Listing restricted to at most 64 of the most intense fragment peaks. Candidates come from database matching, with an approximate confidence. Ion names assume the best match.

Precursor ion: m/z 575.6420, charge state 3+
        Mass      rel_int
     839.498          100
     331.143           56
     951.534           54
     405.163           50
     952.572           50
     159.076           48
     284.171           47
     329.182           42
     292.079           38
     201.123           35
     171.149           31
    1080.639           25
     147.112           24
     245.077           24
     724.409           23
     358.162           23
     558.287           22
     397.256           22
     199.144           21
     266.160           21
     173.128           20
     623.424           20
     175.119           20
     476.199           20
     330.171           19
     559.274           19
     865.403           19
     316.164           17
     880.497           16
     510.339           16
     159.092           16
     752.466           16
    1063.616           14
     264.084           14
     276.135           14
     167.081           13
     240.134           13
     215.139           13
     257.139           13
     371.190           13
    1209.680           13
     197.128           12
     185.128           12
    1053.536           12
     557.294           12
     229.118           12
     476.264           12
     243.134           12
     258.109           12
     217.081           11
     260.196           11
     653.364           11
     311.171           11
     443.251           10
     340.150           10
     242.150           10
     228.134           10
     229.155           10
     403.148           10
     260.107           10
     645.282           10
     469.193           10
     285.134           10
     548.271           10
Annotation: 147.112 y1 +K, 284.171 y2 +H, 397.256 y3 +I, 510.339 y4 +L, 623.424 y5 +L, 752.466 y6 +E, 839.498 y7 +S, 1080.639 y9 +QI, 1209.680 y10 +E, 159.076 b2 +SA, 403.148 b4 +ED, 266.160 y2-H2O, 1063.616 y9-NH3, 311.171 QIS-H2O internal, 329.182 QIS internal, 340.150 EDL-H2O internal, 358.162 EDL internal, 371.190 LEQ internal, 443.251 ISEL internal
Likeliest peptide: SAEDLEQISELLIHK (prob. 0.99)
Formula: C75H125N19O27; Monoisotopic mass: 1723.8992 Da; Error: +2.9 ppm; Share of listed intensity explained: 36%; Cleavages seen: 11 of 14; Protein: VPS10 domain-containing receptor SorCS1 (SORCS1, A0A6J2DEM9); Residues: 1049-1063; Measured neutral mass: 1723.904 Da; Residues the ladder does not order: S1-A2, E3-D4, Q7-I8

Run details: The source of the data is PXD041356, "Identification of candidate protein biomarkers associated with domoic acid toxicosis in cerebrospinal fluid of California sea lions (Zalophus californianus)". The sample was sourced from Zalophus californianus. Sample conditions: material: cerebrospinal fluid; setting: stranded animals in rehabilitation, collected post-mortem. Proteins were subjected to digestion with trypsin. The peptides were measured on Orbitrap Fusion Lumos.